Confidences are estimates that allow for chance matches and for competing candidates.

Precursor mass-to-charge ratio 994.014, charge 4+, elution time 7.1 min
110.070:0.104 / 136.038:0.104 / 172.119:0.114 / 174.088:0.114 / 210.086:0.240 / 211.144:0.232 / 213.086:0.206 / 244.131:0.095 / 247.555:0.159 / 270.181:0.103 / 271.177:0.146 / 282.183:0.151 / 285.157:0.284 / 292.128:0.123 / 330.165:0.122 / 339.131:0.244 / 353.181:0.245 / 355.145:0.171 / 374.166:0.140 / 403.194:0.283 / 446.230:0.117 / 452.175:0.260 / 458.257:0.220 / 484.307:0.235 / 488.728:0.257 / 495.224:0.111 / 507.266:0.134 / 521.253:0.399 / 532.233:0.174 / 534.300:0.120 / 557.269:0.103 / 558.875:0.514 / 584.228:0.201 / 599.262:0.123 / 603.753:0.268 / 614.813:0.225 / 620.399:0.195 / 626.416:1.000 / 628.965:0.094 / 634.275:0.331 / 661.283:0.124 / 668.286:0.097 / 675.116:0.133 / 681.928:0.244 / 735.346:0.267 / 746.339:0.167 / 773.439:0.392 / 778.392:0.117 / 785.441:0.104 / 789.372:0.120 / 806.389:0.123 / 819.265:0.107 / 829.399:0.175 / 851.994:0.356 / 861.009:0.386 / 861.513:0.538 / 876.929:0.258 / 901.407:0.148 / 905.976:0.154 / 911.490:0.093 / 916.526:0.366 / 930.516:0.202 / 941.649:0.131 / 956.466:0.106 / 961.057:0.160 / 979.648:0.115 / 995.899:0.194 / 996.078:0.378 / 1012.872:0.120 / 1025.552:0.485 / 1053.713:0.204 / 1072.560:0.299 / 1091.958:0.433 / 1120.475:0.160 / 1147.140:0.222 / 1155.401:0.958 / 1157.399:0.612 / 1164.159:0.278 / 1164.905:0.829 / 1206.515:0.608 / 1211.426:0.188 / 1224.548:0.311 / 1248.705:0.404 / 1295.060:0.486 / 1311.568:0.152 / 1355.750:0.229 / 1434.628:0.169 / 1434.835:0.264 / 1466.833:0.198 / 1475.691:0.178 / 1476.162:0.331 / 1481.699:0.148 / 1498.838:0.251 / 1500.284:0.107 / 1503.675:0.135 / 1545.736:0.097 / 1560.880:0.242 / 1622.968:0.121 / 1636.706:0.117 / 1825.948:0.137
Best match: [TMTpro]-EEGDASEDSPLSSASSQAVTPDEQPTLGK[TMTpro]K[TMTpro]
How sure: 0.60
Identified fragments:
1053.71 y4
626.42 y6 2+
861.01 y10 2+
961.06 y12 2+
735.35 b4
806.39 b5
1434.63 b11
681.93 y7-NH3 2+
851.99 y10-H2O 2+
1206.52 b9-H2O
1503.68 b12-H2O
778.39 a5
861.51 y10 2+ isotope

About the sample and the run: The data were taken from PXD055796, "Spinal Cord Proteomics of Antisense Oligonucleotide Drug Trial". Origin (species): Homo sapiens. Sample details: run type: fraction series; material: spinal cord tissue; extract: high-pH reversed-phase peptide fraction; fraction: 55. Peptides were generated by digestion with trypsin. Fragmentation: HCD; instrument: Orbitrap Astral.